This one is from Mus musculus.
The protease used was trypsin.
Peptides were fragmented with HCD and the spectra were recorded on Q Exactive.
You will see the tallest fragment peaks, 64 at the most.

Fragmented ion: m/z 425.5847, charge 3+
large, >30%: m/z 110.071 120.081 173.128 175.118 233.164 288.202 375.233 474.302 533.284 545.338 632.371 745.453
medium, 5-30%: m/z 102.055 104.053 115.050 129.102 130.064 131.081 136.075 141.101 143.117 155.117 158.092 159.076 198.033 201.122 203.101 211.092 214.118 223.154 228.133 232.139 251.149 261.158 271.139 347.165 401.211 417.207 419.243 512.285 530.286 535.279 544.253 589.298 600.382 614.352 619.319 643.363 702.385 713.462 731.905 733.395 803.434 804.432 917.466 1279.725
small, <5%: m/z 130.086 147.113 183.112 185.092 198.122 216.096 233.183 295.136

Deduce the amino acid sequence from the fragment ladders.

Precursor: m/z 425.5847; charge: 3+; neutral mass: 1273.732 Da.

Reading from the C-terminal end, the y series starts at water plus a proton (19.018):
y1 175.118: +156.100 = R
y2 288.202: +113.084 = L/I
y3 375.233: +87.031 = S
y4 474.302: +99.069 = V
y5 545.338: +71.036 = A
y6 632.371: +87.033 = S
y7 745.453: +113.082 = L/I
Beyond the last y ion, up to the whole peptide (MH+): 529.29 = a gap, left open

Stepping through the b ions from the N-terminus, beginning from a proton (1.007):
b2 201.122: +200.115 = perhaps L/I + S, or T + V (order unknown)
b? 530.286: +329.164 = a gap, left open

From these steps alone: [200.115 Da][329.164 Da]LSAVSLR. Mass does not tell L from I, so L stands for either.

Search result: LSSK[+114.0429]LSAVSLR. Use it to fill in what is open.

- LS: calculated 200.116, observed 200.115
- SK[+114.0429]: calculated 329.170, observed 329.164
The peptide's calculated mass is 1273.735 Da.

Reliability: firm, 99%
What each peak is:
375.233 y_3
632.371 y_6
175.118 y_1
474.302 y_4
545.338 y_5
173.128 a_2
745.453 y_7
288.202 y_2
201.122 b_2
159.076 internal SA
131.081 internal SA-CO
158.092 y_1-NH3
530.286 b_4
512.285 b_4-H2O
417.207 internal SSK[+114.0429]
183.112 b_2-H2O